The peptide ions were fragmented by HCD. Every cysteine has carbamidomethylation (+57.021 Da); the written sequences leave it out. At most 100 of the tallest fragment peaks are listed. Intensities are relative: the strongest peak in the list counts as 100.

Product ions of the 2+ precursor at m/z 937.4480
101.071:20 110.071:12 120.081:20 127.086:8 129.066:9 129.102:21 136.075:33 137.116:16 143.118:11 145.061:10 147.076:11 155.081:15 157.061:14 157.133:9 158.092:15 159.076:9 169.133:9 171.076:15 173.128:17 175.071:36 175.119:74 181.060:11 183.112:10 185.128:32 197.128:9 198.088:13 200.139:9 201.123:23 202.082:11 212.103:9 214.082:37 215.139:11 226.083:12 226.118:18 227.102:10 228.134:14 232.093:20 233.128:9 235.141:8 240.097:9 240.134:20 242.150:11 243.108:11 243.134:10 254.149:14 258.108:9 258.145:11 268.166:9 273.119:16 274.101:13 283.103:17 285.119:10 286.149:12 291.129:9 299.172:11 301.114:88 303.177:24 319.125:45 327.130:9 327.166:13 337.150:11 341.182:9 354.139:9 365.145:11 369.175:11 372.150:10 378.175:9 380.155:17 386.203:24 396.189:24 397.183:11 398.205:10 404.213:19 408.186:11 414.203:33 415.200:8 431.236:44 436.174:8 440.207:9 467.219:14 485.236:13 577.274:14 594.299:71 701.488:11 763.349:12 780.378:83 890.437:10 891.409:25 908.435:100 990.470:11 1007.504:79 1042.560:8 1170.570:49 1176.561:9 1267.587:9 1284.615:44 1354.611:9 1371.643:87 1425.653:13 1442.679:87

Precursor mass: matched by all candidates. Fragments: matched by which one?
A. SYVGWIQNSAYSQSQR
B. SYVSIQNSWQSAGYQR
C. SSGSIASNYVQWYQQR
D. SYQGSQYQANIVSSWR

SSGSIASNYVQWYQQR, choice C.

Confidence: 0.99
Fragment matches: 908.435 [y6]; 301.114 [b4-H2O]; 1371.643 [y10]; 1442.679 [y11]; 780.378 [y5]; 1007.504 [y7]; 175.119 [y1]; 594.299 [y4]; 1170.570 [y8]; 319.125 [b4]; 431.236 [y3]; 1284.615 [y9]; 214.082 [b3-H2O]; 175.071 [b2]; 414.203 [b5-H2O]; 136.075 [imm Y]; 185.128 [internal-IA]; 891.409 [y6-NH3]; 303.177 [y2]; 386.203 [internal-IASN]; 201.123 [internal-SI]; 101.071 [imm Q]; 232.093 [b3]; 240.134 [internal-GSI-H2O]; 173.128 [internal-SI-CO]; 273.119 [internal-ASN]; 158.092 [y1-NH3]; 228.134 [internal-VQ]; 157.061 [b2-H2O]; 577.274 [y4-NH3]; 485.236 [b6-H2O]; 1425.653 [b13-H2O]; 286.149 [y2-NH3]; 763.349 [y5-NH3]; 365.145 [internal-SNY]; 258.145 [internal-GSI]; 147.076 [a2]; 202.082 [internal-SN]; 990.470 [y7-NH3]; 183.112 [internal-SI-H2O]; 145.061 [internal-SG]; 1267.587 [y9-NH3]; 159.076 [internal-AS]; 1354.611 [y10-NH3]; 200.139 [internal-VQ-CO]; 291.129 [a4]; 157.133 [internal-IA-CO]